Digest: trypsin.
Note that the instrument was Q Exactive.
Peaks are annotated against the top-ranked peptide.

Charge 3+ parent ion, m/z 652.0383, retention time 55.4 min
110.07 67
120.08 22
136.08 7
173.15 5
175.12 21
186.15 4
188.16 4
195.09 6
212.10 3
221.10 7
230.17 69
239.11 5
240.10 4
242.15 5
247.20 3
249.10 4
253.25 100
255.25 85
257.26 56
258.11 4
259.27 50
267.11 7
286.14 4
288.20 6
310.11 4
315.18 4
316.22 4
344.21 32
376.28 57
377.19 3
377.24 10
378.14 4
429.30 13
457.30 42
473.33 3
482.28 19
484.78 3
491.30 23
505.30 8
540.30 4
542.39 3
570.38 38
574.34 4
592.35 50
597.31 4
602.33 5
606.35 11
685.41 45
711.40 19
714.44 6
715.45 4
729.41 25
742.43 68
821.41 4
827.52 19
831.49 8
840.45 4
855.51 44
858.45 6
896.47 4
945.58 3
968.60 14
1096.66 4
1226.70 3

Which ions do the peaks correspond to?
376.28 -> y1 +K(tmt), 491.30 -> y2 +D, 592.35 -> y3 +T, 729.41 -> y4 +H, 858.45 -> y5 +E, 344.21 -> b1 +(tmt)-N, 457.30 -> b2 +L, 570.38 -> b3 +L, 685.41 -> b4 +N(deam), 742.43 -> b5 +G, 855.51 -> b6 +L, 968.60 -> b7 +L, 1096.66 -> b8 +Q, 574.34 -> y3-H2O, 711.40 -> y4-H2O, 840.45 -> y5-H2O, 316.22 -> a1, 429.30 -> a2, 542.39 -> a3, 714.44 -> a5, 827.52 -> a6, 221.10 -> internal HT-H2O, 239.11 -> internal HT, 240.10 -> internal QE-H2O, 242.15 -> internal LQ, 249.10 -> internal EH-H2O, 258.11 -> internal QE, 267.11 -> internal EH, 286.14 -> internal LN(deam)G, 110.07 -> immonium H, 230.17 -> whole tag

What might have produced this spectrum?
#1 (tmt)-NLLN(deam)GLLQEHTDK(tmt) (very strong)